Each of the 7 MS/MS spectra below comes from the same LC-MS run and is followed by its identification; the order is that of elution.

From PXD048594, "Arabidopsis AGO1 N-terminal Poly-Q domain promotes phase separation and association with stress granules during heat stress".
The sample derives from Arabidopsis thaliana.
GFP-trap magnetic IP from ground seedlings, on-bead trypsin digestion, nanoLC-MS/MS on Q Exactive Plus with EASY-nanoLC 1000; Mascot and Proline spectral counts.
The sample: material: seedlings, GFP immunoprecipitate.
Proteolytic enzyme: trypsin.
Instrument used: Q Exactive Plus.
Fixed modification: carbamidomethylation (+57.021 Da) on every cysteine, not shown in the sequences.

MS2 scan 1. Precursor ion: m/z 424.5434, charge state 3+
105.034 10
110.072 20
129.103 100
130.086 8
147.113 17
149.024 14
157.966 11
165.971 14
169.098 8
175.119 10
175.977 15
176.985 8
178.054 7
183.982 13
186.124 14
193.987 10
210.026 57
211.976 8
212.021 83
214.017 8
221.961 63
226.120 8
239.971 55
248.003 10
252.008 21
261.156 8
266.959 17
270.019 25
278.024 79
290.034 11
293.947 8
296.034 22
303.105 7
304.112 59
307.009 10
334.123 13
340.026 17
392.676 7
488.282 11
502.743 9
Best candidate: GKEM(+15.99)GQHVQNK
Certainty: 90%
Matched peaks: y1 (147.113), y2 (261.156), y4 (488.282), b2 (186.124), b7++ (392.676), y1-H2O (129.103), y1-NH3 (130.086), b2-NH3 (169.098), Imm-H (110.072)

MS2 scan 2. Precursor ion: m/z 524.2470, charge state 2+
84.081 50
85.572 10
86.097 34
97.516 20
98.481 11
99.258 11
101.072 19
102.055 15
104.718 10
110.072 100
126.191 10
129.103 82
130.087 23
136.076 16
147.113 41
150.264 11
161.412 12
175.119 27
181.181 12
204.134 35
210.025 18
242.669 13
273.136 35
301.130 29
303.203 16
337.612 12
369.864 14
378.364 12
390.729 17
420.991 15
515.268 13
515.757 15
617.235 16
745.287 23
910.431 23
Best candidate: HYNSDQVGK
Certainty: 99%
Matched peaks: y1 (147.113), y2 (204.134), y3 (303.203), y8 (910.431), b2 (301.130), b5 (617.235), b6 (745.287), y1-H2O (129.103), y1-NH3 (130.087), a2 (273.136), Imm-K-NH3 (84.081), Imm-Q (101.072), Imm-H (110.072), Imm-Y (136.076)

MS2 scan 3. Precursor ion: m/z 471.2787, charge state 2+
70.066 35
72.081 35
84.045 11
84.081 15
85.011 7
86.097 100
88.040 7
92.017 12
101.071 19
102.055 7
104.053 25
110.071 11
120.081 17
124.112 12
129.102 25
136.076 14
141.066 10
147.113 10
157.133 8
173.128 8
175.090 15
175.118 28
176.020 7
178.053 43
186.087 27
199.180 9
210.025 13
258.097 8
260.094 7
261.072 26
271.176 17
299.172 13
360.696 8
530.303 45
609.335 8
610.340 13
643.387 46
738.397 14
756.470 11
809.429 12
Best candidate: GGALINQLR
Certainty: 99%
Matched peaks: y1 (175.118), y4 (530.303), y5 (643.387), y6 (756.470), b3 (186.087), b4 (299.172), y2-NH3 (271.176), Imm-Q-NH3 (84.045), Imm-L/I (86.097), Imm-Q (101.071)

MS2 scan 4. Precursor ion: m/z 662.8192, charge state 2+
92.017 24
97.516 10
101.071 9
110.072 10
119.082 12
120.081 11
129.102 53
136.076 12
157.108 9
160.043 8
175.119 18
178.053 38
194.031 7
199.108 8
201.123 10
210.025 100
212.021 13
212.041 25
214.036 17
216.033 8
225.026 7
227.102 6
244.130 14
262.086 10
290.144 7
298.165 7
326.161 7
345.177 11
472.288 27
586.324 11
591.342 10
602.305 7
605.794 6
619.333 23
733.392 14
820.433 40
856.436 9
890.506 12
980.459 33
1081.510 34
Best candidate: SGVTCSFNPVTR
Certainty: 99%
Matched peaks: y1 (175.119), y4 (472.288), y5 (586.324), y6 (733.392), y7 (820.433), y8 (980.459), y9 (1081.510), b3 (244.130), b4 (345.177), y1-H2O (157.108), Imm-F (120.081)

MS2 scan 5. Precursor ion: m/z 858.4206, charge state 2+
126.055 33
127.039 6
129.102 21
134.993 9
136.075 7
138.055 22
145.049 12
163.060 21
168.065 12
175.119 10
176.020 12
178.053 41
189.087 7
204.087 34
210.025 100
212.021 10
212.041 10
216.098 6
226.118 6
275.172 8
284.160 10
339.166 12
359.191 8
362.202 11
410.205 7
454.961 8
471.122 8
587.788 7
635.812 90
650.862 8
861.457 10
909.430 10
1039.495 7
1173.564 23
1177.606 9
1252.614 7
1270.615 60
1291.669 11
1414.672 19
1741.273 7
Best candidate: STIGSPPDELDEISAGK
Certainty: 90%
Matched peaks: y3 (275.172), y4 (362.202), y11 (1173.564), y12 (1270.615), y12++ (635.812), y14 (1414.672), b2 (189.087), b4 (359.191), y1-H2O (129.102), y12-H2O (1252.614), b3-H2O (284.160), internal SAG (216.098), internal GSPP (339.166)

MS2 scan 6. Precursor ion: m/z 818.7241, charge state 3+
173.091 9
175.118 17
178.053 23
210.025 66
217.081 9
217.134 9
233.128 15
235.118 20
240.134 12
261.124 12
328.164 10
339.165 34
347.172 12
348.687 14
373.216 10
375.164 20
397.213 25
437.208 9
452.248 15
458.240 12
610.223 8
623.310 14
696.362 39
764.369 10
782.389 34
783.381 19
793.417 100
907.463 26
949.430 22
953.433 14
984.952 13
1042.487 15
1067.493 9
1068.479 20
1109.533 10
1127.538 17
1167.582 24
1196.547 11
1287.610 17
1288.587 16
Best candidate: HPFITGEPFTCPYNPPPETPR
Certainty: 90%
Matched peaks: y1 (175.118), y3 (373.216), y6 (696.362), y6++ (348.687), y7 (793.417), y7++ (397.213), y8 (907.463), y10 (1167.582), b2 (235.118), b7 (782.389), b10 (1127.538), b7-H2O (764.369), b10-H2O (1109.533), internal PY-CO (233.128), internal PY (261.124), internal PYN (375.164)

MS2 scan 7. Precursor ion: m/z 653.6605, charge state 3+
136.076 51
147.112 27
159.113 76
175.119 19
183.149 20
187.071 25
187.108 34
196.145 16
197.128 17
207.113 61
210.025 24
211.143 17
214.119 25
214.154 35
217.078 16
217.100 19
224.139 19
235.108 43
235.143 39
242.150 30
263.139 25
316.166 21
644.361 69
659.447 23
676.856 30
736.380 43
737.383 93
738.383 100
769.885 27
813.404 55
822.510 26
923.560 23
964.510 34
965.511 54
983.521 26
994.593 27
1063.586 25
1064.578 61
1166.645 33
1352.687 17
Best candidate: FSVSGEGEGDATYGKLTLK
Certainty: 99%
Matched peaks: y1 (147.112), y6 (659.447), y7 (822.510), y8 (923.560), y9 (994.593), y11 (1166.645), y13 (1352.687), y13++ (676.856), y15++ (769.885), y16++ (813.404), b2 (235.108), b2-H2O (217.100), b3-H2O (316.166), a2 (207.113), Imm-Y (136.076)